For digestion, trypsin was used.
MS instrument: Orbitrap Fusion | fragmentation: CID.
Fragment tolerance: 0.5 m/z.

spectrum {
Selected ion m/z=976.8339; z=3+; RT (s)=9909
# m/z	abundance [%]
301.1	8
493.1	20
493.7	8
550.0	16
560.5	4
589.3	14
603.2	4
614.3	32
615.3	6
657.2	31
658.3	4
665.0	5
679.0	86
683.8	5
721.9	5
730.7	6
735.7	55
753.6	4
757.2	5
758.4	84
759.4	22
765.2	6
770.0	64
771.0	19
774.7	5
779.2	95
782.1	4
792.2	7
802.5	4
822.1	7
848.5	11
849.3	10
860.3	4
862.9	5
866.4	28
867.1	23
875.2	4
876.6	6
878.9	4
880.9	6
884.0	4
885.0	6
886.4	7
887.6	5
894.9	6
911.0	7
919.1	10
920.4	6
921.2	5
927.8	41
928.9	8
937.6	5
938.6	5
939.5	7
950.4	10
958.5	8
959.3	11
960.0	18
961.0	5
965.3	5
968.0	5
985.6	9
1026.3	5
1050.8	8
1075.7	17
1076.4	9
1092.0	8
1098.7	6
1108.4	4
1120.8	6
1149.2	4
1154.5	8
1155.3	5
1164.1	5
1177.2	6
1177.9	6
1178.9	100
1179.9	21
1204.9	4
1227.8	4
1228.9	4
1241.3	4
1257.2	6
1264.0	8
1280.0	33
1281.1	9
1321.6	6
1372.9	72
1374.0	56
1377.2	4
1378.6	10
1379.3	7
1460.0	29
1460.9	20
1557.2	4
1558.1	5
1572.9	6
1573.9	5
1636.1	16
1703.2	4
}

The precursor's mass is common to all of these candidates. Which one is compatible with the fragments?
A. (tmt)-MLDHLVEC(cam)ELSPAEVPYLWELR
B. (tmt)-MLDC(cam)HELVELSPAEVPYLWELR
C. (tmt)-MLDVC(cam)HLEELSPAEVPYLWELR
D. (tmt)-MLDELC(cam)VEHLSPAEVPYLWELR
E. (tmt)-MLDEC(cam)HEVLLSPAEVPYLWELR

Option: C; peptide: (tmt)-MLDVC(cam)HLEELSPAEVPYLWELR. How many b and y ions match? 19 for A, 19 for B, 24 for C, 18 for D and 19 for E.

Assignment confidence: very strong, 99%
Peak assignments:
- 1075.7: y8
- 1204.9: y9
- 1372.9: y11
- 1460.0: y12
- 730.7: y12^2
- 1572.9: y13
- 589.3: b3
- 848.5: b5
- 985.6: b6
- 1098.7: b7
- 550.0: b7^2
- 1227.8: b8
- 614.3: b8^2
- 679.0: b9^2
- 735.7: b10^2
- 779.2: b11^2
- 927.8: b14^2
- 770.0: b11-H2O^2
- 1228.9: b8+i
- 1374.0: y11+i
- 1460.9: y12+i
- 1573.9: y13+i